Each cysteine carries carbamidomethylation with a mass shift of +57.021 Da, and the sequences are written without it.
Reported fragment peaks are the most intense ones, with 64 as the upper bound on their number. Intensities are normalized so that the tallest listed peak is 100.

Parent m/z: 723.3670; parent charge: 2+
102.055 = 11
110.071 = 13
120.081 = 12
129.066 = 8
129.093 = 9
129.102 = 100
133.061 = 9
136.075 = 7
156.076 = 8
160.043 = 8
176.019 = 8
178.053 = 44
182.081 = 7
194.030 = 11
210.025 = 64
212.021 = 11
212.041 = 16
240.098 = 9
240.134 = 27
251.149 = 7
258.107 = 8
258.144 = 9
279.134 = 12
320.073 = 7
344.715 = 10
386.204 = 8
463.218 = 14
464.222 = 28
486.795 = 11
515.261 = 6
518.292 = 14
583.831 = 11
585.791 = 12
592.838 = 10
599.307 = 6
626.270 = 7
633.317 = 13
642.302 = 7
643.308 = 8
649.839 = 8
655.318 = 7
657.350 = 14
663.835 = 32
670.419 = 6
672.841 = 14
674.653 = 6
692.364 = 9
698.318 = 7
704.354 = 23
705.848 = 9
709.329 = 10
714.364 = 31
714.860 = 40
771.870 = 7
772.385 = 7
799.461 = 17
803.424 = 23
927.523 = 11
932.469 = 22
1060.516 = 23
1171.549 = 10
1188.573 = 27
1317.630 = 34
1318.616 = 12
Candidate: KEQQEVADRLET
Probability: 0.99
Mods: none
Elemental formula: C59H100N18O24
Explained intensity: 39%
Precursor neutral mass: 1444.719 Da
Ion assignments: 102.055 [y1-H2O], 240.134 [b2-H2O], 258.144 [b2], 386.204 [b3], 518.292 [y4], 585.791 [y10-H2O 2+], 599.307 [b10 2+], 626.270 [b5-NH3], 633.317 [y5], 643.308 [b5], 655.318 [b11-NH3 2+], 663.835 [b11 2+], 704.354 [y6], 714.364 [parent-H2O 2+], 714.860 [parent-NH3 2+], 803.424 [y7], 932.469 [y8], 1060.516 [y9], 1171.549 [y10-NH3], 1188.573 [y10], 1317.630 [y11]

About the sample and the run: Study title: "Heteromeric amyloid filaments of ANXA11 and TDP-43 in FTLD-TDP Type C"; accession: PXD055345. The sample under study is from Homo sapiens. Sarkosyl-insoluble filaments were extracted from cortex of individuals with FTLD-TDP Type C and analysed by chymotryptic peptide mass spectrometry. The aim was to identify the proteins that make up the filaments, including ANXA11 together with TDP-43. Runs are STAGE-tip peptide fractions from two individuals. Experimental condition: material: prefrontal cortex, sarkosyl-insoluble filament extract; clinical group: FTLD-TDP type C; extract: sarkosyl-insoluble, chymotrypsin digest; fraction: 1. Enzymatic digestion was performed using chymotrypsin. Setup: Q Exactive Plus, HCD.